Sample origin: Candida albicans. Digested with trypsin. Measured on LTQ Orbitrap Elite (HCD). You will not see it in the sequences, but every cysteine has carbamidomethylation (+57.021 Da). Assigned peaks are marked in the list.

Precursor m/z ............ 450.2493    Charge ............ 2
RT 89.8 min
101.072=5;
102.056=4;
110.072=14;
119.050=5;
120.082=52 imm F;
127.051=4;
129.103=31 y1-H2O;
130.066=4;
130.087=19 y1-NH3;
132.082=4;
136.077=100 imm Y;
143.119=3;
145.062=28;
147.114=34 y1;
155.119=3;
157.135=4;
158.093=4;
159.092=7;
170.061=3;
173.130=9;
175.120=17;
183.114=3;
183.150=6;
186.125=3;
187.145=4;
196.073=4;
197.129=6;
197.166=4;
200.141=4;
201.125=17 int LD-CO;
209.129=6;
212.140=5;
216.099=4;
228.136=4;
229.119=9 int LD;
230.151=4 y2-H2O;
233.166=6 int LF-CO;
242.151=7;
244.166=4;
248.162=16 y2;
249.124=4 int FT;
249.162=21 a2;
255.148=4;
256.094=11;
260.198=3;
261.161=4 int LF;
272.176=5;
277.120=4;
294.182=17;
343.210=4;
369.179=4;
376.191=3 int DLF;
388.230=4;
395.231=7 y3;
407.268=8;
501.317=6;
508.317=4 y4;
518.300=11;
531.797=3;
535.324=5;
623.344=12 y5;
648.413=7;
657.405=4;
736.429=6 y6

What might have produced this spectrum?
YLDLFTK
Confidence: very strong

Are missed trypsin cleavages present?
No missed sites.

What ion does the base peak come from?
That's imm Y at m/z 136.077, in other words the immonium ion of tyrosine.

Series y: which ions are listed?
y1, y2, y3, y4, y5 and y6.